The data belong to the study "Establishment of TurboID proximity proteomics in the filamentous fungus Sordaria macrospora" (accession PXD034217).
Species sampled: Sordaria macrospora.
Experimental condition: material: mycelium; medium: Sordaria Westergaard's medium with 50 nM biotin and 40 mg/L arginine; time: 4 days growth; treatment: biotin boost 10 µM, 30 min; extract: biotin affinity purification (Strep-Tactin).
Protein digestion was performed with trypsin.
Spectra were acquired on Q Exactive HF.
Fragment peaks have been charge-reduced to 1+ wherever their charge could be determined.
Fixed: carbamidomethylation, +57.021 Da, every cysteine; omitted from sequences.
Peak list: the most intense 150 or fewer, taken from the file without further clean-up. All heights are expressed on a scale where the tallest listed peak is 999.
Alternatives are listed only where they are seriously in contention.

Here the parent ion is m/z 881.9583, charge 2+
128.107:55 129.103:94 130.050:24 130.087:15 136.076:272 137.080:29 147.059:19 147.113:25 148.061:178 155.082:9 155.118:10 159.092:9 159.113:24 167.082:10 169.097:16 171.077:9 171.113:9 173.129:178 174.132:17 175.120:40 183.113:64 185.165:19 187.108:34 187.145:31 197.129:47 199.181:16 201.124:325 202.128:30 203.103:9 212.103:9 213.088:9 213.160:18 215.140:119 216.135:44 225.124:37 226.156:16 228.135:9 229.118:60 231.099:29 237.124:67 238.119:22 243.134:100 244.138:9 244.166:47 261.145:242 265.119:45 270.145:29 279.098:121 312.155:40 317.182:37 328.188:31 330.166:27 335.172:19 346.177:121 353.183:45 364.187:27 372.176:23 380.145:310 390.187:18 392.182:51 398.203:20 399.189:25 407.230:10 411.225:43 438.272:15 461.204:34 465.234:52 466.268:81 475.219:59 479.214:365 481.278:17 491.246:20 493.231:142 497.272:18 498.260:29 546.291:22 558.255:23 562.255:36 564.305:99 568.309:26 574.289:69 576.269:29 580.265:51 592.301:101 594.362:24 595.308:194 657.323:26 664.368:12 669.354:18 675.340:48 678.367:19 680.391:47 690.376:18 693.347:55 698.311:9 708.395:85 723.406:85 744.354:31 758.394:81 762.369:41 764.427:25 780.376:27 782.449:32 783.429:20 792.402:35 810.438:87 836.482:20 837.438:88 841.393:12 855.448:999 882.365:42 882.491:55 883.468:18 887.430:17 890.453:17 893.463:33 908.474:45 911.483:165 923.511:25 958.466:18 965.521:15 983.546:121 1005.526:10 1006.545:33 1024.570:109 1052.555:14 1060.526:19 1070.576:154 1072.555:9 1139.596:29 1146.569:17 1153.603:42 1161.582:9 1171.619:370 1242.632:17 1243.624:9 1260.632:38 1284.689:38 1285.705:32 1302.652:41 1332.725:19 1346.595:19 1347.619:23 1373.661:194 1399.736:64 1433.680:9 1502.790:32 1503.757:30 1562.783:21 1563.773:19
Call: VTYDITSKPPGTIELE
Est. probability: 99%
PTMs: none
Error: -0.9 ppm
Share of listed intensity explained: 68%
Bonds covered: 11 of 15
Protein match: GMP synthase [glutamine-hydrolyzing] (SMACR_09163, A0A8S8ZY63)
Position in protein: 528-543
Organism: Sordaria macrospora
Neutral mass: 1761.902 Da
Fragment assignments: 148.061 (y1 +E) | 261.145 (y2 +L) | 390.187 (y3 +E) | 758.394 (y7) | 855.448 (y8 +P) | 983.546 (y9 +K) | 1070.576 (y10 +S) | 1171.619 (y11 +T) | 1399.736 (y13 +DI) | 1562.783 (y14 +Y) | 201.124 (b2 +VT) | 364.187 (b3 +Y) | 479.214 (b4 +D) | 592.301 (b5 +I) | 693.347 (b6 +T) | 780.376 (b7 +S) | 908.474 (b8 +K) | 1005.526 (b9 +P) | 1502.790 (b14) | 130.050 (y1-H2O) | 243.134 (y2-H2O) | 372.176 (y3-H2O) | 837.438 (y8-H2O) | 965.521 (y9-H2O) | 1052.555 (y10-H2O) | 1153.603 (y11-H2O) | 183.113 (b2-H2O) | 346.177 (b3-H2O) | 461.204 (b4-H2O) | 574.289 (b5-H2O) | 675.340 (b6-H2O) | 762.369 (b7-H2O) | 1242.632 (b12-H2O) | 678.367 (b13-H2O 2+) | 173.129 (a2) | 564.305 (a5) | 155.082 (internal-PG) | 187.145 (internal-IT-CO) | 197.129 (internal-IT-H2O) | 215.140 (internal-IT) | 216.135 (internal-SK) | 226.156 (internal-KP) | 229.118 (internal-DI) | 237.124 (internal-TY-CO) | 265.119 (internal-TY) | 279.098 (internal-YD) | 312.155 (internal-DIT-H2O) | 317.182 (internal-TSK) | 330.166 (internal-DIT) | 353.183 (internal-PPGT) | 380.145 (internal-TYD) | 392.182 (internal-YDI) | 466.268 (internal-PPGTI) | 493.231 (internal-TYDI) | 498.260 (internal-PGTIE) | 595.308 (internal-PPGTIE) | 136.076 (Y immonium) | 137.080 (Y immonium isotope) | 174.132 (a2 isotope) | 202.128 (b2 isotope) | 244.138 (y2-H2O isotope)